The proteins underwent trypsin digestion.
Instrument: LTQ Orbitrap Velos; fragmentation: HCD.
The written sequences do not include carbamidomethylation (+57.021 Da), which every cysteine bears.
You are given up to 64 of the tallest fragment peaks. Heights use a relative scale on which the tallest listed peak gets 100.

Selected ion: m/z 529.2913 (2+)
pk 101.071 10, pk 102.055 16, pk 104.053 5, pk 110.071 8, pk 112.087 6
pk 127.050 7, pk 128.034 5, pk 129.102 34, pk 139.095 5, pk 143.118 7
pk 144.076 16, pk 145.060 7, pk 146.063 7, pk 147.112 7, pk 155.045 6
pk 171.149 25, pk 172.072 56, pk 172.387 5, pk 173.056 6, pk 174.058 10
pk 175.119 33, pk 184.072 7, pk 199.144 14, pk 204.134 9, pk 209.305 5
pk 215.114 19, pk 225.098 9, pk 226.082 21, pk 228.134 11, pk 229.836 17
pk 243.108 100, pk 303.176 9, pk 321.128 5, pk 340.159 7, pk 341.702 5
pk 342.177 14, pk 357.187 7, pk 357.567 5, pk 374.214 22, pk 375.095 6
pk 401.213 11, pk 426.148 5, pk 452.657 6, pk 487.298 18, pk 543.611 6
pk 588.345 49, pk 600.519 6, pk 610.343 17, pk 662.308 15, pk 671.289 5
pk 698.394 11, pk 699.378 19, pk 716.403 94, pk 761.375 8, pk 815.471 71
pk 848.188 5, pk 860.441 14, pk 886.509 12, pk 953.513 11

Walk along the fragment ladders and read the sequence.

Neutral mass 1056.568 Da (precursor m/z 529.2913, 2+).

Reading from the C-terminal end, the y series starts at water plus a proton (19.018):
y1 175.119: +156.101 = R
y2 303.176: +128.057 = Q
y3 374.214: +71.038 = A
y4 487.298: +113.084 = L/I
y5 588.345: +101.047 = T
y6 716.403: +128.058 = Q
y7 815.471: +99.068 = V
y8 886.509: +71.038 = A
End of the y ladder to MH+: 171.07 = a gap, perhaps G + N

b series, reading in from the N-terminus, initial value a proton (1.007):
b2 172.072: +171.065 = a gap, perhaps G + N
b3 243.108: +71.036 = A
b4 342.177: +99.069 = V

Sequence with mass gaps: <171.065>AVQTLAQR. Mass does not tell L from I, so L stands for either.

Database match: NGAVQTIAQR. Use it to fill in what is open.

NG weighs 171.064, for the gap of 171.065.
The whole peptide comes to 1056.568 Da, against 1056.568 measured.

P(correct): 0.99
Fragment ions: 101.071 -> imm. Q; 112.087 -> imm. R-NH3; 144.076 -> a2; 155.045 -> b2-NH3; 172.072 -> b2; 175.119 -> y1; 215.114 -> a3; 225.098 -> b3-H2O; 226.082 -> b3-NH3; 228.134 -> internal VQ; 243.108 -> b3; 303.176 -> y2; 342.177 -> b4; 357.187 -> y3-NH3; 374.214 -> y3; 487.298 -> y4; 588.345 -> y5; 698.394 -> y6-H2O; 699.378 -> y6-NH3; 716.403 -> y6; 815.471 -> y7; 886.509 -> y8